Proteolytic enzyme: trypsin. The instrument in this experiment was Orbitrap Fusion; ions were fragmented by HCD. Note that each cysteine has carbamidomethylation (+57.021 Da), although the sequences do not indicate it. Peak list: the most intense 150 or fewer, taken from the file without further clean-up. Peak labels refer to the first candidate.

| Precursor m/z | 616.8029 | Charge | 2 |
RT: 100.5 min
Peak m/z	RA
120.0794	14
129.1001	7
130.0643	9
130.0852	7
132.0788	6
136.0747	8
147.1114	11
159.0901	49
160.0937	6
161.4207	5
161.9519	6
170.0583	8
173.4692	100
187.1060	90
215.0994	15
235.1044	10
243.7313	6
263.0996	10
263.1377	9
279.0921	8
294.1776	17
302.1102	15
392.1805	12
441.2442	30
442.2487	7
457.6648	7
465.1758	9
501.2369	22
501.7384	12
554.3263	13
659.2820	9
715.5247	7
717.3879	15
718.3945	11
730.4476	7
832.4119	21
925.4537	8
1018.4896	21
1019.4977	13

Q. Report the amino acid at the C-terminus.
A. That is lysine (K).

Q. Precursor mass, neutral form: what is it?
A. The value is 1231.591 Da, the product of (m/z − 1.00728) and 2.

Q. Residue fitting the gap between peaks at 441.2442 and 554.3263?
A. The gap comes to 113.0821. The residue that fits is leucine or isoleucine (L/I), residue mass 113.0841.

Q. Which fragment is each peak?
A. y1 at 147.1114, y2 at 294.1776, y3 at 441.2442, y4 at 554.3263, y5 at 717.3879, y6 at 832.4119, y7 at 1018.4896, b2 at 215.0994, y1-H2O at 129.1001, y1-NH3 at 130.0852, y7-NH3²⁺ at 501.2369, a2 at 187.1060, DY internal at 279.0921, WD internal at 302.1102, immonium F at 120.0794, immonium Y at 136.0747, immonium W at 159.0901, immonium W iso1 at 160.0937, y3 iso1 at 442.2487, y7-NH3²⁺ iso1 at 501.7384, y5 iso1 at 718.3945, y7 iso1 at 1019.4977

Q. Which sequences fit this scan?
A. DVWDYIFFK [99%]

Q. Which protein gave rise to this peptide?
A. Leucine--tRNA ligase, cytoplasmic (ROHU_005649, A0A498N4V8), residues 639 to 647.